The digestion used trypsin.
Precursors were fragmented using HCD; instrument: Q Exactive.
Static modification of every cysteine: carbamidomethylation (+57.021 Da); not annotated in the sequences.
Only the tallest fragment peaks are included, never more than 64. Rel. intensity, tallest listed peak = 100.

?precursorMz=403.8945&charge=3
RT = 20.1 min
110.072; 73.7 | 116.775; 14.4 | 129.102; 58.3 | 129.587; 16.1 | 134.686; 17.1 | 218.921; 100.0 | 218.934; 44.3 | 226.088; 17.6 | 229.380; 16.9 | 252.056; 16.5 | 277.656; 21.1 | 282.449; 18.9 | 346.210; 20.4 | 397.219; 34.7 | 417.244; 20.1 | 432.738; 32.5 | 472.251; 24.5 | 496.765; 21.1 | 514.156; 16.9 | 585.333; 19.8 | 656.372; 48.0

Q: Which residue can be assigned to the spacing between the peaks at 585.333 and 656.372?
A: The spacing comes out at 71.039. That corresponds to alanine (A), residue mass 71.037.

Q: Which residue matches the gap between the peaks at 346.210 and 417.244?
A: The gap comes to 71.034. The residue that fits is alanine (A), residue mass 71.037.

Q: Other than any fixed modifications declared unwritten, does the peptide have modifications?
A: No.

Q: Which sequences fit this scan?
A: RVSELAHAAGAK (99%)

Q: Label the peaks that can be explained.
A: [(110.072, "immonium H"), (129.102, "y1-H2O"), (277.656, "y6++"), (346.210, "y4"), (397.219, "b7++"), (417.244, "y5"), (432.738, "b8++"), (472.251, "b4"), (496.765, "b10++"), (585.333, "b5"), (656.372, "b6")]

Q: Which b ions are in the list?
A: b4, b5, b6, b7, b8 and b10.

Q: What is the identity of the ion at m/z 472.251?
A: The annotation at m/z 472.251 is b4, which stands for the first 4 residues (RVSE), charge 1+.